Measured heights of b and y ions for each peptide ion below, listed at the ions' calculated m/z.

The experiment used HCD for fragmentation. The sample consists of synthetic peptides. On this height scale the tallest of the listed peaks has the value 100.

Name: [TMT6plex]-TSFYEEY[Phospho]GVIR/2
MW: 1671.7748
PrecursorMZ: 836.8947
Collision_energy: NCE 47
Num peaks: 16
175.119 100 y(1)
288.203 21 y(2)
331.218 34 b(1)
387.271 4 y(3)
418.250 39 b(2)
444.293 11 y(4)
565.318 44 b(3)
687.323 8 y(5)
728.382 21 b(4)
816.365 4 y(6)
857.424 25 b(5)
986.467 19 b(6)
1108.471 2 y(8)
1229.496 2 b(7)
1255.539 1 y(9)
1286.518 2 b(8)

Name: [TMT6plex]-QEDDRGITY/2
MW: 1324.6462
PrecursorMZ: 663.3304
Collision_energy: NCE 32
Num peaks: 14
182.081 13 y(1)
283.129 25 y(2)
358.229 14 b(1)
437.217 23 b(5)++
465.728 11 b(6)++
487.271 10 b(2)
522.270 18 b(7)++
572.793 25 b(8)++
602.298 93 b(3)
609.336 39 y(5)
717.325 43 b(4)
724.362 100 y(6)
839.389 14 y(7)
968.432 20 y(8)

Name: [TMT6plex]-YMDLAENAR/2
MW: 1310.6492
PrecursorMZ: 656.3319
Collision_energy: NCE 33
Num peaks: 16
175.119 41 y(1)
246.156 7 y(2)
360.199 36 y(3)
393.234 29 b(1)
489.242 4 y(4)
524.274 11 b(2)
560.279 8 y(5)
639.301 100 b(3)
673.363 94 y(6)
752.385 27 b(4)
788.390 11 y(7)
823.422 32 b(5)
919.430 26 y(8)
952.465 40 b(6)
1066.508 11 b(7)
1137.545 16 b(8)

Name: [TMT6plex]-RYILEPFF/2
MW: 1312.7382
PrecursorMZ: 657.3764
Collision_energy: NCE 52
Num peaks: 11
166.086 23 y(1)
313.155 23 y(2)
386.271 100 b(1)
388.255 12 b(4)++
410.207 1 y(3)
452.776 8 b(5)++
501.303 4 b(6)++
549.335 39 b(2)
662.419 26 b(3)
775.503 9 b(4)
904.545 4 b(5)

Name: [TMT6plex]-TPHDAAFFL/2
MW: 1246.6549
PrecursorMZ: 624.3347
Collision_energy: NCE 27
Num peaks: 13
279.170 12 y(2)
331.218 2 b(1)
340.682 8 b(4)++
376.200 28 b(5)++
411.719 100 b(6)++
426.239 2 y(3)
485.253 59 b(7)++
558.787 17 b(8)++
565.330 3 b(3)
680.357 3 b(4)
751.394 3 b(5)
822.431 9 b(6)
969.499 7 b(7)

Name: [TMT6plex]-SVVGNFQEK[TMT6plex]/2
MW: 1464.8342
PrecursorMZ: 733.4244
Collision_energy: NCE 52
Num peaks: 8
317.202 100 b(1)
376.276 12 y(1)
416.271 40 b(2)
505.318 4 y(2)
515.339 11 b(3)
572.361 9 b(4)
633.377 1 y(3)
686.403 6 b(5)